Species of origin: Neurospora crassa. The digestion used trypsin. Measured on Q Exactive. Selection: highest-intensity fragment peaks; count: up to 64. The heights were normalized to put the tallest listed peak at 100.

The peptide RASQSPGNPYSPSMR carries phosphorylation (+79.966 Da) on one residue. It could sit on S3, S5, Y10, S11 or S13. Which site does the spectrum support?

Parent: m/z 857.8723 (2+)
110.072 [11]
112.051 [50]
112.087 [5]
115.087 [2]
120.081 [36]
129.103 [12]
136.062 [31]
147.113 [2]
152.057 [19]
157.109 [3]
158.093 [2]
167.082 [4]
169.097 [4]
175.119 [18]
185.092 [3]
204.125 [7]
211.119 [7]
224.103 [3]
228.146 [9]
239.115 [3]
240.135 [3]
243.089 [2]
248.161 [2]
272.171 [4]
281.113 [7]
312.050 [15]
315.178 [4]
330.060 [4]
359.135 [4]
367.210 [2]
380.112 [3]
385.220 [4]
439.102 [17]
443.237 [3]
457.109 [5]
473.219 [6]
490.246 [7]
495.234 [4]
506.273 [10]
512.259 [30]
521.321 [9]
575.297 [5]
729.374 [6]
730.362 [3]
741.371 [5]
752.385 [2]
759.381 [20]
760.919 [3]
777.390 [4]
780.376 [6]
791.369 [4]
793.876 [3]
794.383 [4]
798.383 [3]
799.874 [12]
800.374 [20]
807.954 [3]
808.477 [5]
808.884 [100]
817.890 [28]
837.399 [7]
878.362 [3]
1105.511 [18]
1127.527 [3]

Take b3 at 315.178 and b4 at 443.237: this evidence fits S5 and not S3. A fit to y7 at 837.399 and y10 at 1105.511 is obtained with S5 and not with Y10. S5 fits y7 at 837.399 and y10 at 1105.511; the alternative, S11, fails to. The modification is placed on S5, which gives RASQS(+79.97)PGNPYSPSMR.

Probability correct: 0.99
Peak assignments:
* 112.087 = imm(R-NH3)
* 157.109 = y1-H2O
* 158.093 = y1-NH3
* 175.119 = y1
* 211.119 = b2-NH3
* 228.146 = b2
* 315.178 = b3
* 443.237 = b4
* 473.219 = y4-NH3
* 490.246 = y4
* 512.259 = b5-H3PO4
* 780.376 = b8-H3PO4
* 808.884 = prec-H3PO4^2+
* 837.399 = y7
* 1105.511 = y10
* 1127.527 = b11-H3PO4